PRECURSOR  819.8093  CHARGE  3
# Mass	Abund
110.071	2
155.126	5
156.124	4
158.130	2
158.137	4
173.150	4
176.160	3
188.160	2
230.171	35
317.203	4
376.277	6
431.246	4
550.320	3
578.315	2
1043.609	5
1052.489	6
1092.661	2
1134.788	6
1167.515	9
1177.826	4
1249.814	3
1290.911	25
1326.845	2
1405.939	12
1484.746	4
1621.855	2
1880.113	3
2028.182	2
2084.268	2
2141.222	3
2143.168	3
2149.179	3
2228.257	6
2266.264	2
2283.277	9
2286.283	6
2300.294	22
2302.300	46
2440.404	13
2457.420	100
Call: (tmt)-SNFSNSADDIK(tmt)SK(tmt)K(tmt)
ID confidence: 0.99
Molecular formula: C96[13C]16H185N23[15N]4O33
Monoisotopic mass: 2456.4046 Da
Matched intensity: 57%
Cleavages seen: 7 of 13
Protein match: Chromobox protein homolog 5 (CBX5, P45973)
Residues: 92-105
Residues the ladder does not order: S4-D8, K11-K13
Annotation: 376.277 y1 | 1177.826 y4 | 1290.911 y5 | 1405.939 y6 | 1880.113 y11 | 2141.222 y13 | 317.203 b1 | 431.246 b2 | 578.315 b3 | 1052.489 b8 | 1167.515 b9 | 550.320 a3 | 2457.420 p | 230.171 tag ion

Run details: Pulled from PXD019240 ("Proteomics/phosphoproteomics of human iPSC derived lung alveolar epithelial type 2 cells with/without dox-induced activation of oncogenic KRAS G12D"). Species sampled: Homo sapiens. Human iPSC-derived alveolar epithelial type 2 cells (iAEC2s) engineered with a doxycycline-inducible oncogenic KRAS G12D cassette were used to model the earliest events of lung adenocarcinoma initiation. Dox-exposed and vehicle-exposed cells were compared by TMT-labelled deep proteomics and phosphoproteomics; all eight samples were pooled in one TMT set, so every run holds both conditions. Sample details: strain: iPSC line with NKX2-1 GFP and SFTPC tdTomato reporters; material: iPSC-derived alveolar epithelial type 2 cells; genotype: doxycycline-inducible KRAS G12D in AAVS1; extract: whole proteome; tmt mix: doxycycline vs vehicle. Protease: trypsin. Instrument = Q Exactive HF-X. The software merged each recognised isotope cluster into one peak at charge 1.